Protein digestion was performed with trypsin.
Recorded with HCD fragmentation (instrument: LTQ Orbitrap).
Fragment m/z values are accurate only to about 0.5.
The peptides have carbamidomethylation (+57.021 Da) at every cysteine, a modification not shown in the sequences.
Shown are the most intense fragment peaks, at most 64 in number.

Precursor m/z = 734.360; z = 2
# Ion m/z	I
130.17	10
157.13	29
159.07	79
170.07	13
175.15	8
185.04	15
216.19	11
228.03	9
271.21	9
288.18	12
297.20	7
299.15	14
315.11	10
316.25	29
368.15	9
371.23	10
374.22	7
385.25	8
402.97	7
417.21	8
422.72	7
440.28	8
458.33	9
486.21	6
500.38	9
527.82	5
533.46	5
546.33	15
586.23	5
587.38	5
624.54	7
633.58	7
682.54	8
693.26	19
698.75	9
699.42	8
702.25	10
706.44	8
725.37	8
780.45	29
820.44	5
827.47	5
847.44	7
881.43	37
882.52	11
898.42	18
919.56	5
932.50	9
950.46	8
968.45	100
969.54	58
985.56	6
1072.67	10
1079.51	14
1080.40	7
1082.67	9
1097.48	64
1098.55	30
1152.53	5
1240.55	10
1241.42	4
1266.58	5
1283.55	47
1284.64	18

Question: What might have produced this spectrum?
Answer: AIWESTSFELER
ID confidence: high, 98%
Not ruled out: nothing close

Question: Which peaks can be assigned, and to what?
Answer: 157.13: a2 or y1-H2O | 159.07: imm. W | 175.15: y1 | 185.04: b2 | 371.23: b3 | 417.21: y3 | 500.38: b4 | 546.33: y4 | 587.38: b5 | 693.26: y5 | 698.75: y11 2+ | 725.37: p-H2O 2+ | 780.45: y6 | 881.43: y7 | 882.52: y7 M+1 | 950.46: y8-H2O | 968.45: y8 | 969.54: y8 M+1 | 1079.51: y9-H2O | 1097.48: y9 | 1098.55: y9 M+1 | 1266.58: y10-NH3 | 1283.55: y10 | 1284.64: y10 M+1